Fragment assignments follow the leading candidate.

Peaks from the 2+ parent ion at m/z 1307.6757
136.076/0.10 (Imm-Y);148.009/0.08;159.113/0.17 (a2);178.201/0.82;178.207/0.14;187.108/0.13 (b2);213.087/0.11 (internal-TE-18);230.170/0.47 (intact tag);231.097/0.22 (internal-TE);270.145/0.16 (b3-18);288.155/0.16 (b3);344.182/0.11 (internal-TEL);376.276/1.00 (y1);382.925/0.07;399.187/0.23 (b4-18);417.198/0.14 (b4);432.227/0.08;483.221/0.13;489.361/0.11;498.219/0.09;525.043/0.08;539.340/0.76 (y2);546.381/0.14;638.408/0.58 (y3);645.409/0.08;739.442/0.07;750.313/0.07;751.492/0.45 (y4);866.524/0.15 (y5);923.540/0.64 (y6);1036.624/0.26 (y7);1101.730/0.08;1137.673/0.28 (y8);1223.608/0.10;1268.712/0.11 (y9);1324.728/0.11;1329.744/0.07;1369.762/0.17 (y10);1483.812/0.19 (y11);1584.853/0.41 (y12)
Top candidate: SVTELNGDTITNTMTLGDIVYK(tmt)
Chance of being right: 0.99
Mods: a TMT 6/10/11-plex tag on K22; Formula: C110[13C]4H189N26[15N]O40S; Calculated mass: 2613.3410 Da; Mass error: -1.6 ppm; Share of listed intensity explained: 75%; Protein match: Fatty acid-binding protein, liver (Fabp1, P12710); Residues the ladder does not order: S1-V2, L5-I10

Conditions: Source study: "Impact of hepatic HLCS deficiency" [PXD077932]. The origin of the sample is Mus musculus. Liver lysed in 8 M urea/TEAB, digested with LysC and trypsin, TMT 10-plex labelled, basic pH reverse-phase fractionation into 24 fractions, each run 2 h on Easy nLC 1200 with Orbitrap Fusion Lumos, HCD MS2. Experimental condition: run type: fraction series; material: liver; genotype: Hlcs floxed; time: 24 h fasted; tmt mix: eGFP-injected control and iCre-injected Hlcs liver knockout; fraction: 13. The protease used was trypsin. Setup: Orbitrap Fusion Lumos, HCD.